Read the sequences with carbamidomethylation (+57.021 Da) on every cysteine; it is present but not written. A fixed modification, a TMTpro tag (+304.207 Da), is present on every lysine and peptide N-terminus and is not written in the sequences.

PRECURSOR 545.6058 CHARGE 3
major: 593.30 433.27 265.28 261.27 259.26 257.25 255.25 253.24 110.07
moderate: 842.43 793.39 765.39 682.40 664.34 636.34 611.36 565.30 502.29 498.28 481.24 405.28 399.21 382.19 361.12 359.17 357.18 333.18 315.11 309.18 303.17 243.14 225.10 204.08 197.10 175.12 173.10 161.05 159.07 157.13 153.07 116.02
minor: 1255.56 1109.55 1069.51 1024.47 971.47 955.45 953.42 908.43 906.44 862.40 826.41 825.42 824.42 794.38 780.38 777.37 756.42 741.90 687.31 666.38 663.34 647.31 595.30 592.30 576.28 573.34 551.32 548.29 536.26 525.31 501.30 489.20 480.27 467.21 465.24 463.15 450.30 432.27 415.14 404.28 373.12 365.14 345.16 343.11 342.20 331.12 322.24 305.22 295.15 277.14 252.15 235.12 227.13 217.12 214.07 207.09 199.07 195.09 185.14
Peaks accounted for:
y1 +R	175.12
y3 +SH	399.21
y4 +V	498.28
y5 +L	611.36
y6 +A	682.40
y7 +C	842.43
y8 +E	971.47
b1 +Q	433.27
b2 +C	593.30
b3 +A	664.34
b4 +E	793.39
y3-NH3	382.19
y4-H2O	480.27
y7-H2O	824.42
b2-NH3	576.28
b3-NH3	647.31
a1	405.28
a2	565.30
a3	636.34
a4	765.39
CAL internal	345.16
imm H	110.07
tag ion	305.22
Possible sequences:
  QCAECALVSHR [99%]
Chemical formula: C60[13C]7H112N20[15N]2O21S2; Calculated mass: 1633.7989 Da; Precursor error: -2.1 ppm; Explained intensity: 34%; Bond coverage: 9 of 10; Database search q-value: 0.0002; Residues whose order the peaks leave open: S9-H10

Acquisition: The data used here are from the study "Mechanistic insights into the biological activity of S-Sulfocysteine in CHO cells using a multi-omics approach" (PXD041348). Source species: Cricetulus griseus. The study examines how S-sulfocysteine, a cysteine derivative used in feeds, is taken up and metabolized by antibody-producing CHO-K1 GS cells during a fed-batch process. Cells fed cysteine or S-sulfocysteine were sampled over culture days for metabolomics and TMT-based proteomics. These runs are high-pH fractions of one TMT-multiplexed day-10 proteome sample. Recorded for this sample: run type: fraction series; strain: CHO-K1 GS; material: cells; extract: tryptic peptides, high pH reversed-phase fraction; fraction: fraction 2. The peptides come from proteins digested with trypsin. Acquisition instrument: timsTOF Pro.